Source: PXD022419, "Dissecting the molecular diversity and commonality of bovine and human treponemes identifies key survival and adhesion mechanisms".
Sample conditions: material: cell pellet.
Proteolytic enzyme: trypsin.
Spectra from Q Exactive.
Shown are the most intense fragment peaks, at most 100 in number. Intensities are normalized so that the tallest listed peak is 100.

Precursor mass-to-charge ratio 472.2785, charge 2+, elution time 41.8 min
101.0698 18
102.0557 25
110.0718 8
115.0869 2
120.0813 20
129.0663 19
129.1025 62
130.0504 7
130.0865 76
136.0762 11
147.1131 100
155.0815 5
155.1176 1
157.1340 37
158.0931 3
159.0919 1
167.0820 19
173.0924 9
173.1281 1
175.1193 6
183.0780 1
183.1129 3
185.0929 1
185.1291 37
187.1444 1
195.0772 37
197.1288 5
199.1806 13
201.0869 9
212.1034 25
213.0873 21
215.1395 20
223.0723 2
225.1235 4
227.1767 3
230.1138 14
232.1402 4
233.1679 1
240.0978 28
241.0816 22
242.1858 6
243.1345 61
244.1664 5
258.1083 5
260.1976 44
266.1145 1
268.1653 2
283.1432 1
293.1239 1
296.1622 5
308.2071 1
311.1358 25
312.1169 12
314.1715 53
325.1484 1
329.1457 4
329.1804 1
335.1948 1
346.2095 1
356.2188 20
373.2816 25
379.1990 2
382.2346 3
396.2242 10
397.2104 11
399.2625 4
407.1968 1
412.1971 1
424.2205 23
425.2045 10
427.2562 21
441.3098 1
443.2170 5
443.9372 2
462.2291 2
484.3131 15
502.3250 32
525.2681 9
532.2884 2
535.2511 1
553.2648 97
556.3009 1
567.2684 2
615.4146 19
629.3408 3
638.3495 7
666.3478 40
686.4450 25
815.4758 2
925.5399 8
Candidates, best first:
  QEALELLK: 0.99
Mods: none; Chemical formula: C42H74N10O14; Monoisotopic mass: 942.5386 Da; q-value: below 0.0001; Source protein: V-type ATP synthase alpha chain (atpA, A0A1H9JPV0); Residues: 455-462; Observed mass: 942.542 Da; Stretches of unproven order: Q1-E2
Interpreted peaks: 101.07 (a(1)); 102.06 (imm. E); 129.10 (y(1)-H2O); 130.09 (y(1)-NH3); 147.11 (y(1)); 157.13 (int(AL-CO)); 173.09 (int(EA-CO)); 183.08 (int(EA-H2O)); 185.13 (int(AL)); 199.18 (int(LL-CO)); 201.09 (int(EA)); 215.14 (int(LE-CO)); 225.12 (int(LE-H2O)); 227.18 (int(LL)); 230.11 (a(2)); 240.10 (b(2)-H2O); 241.08 (b(2)-NH3); 242.19 (y(2)-H2O); 243.13 (int(LE)); 258.11 (b(2)); 260.20 (y(2)); 296.16 (int(EAL-H2O)); 308.21 (y(5)^2); 311.14 (b(3)-H2O); 312.12 (b(3)-NH3); 314.17 (int(EAL)); 329.15 (b(3)); 356.22 (int(LEL)); 373.28 (y(3)); 424.22 (b(4)-H2O); 425.20 (b(4)-NH3); 427.26 (int(ALEL)); 443.22 (int(EALE)); 484.31 (y(4)-H2O); 502.33 (y(4)); 553.26 (b(5)-H2O); 615.41 (y(5)); 666.35 (b(6)-H2O); 686.45 (y(6))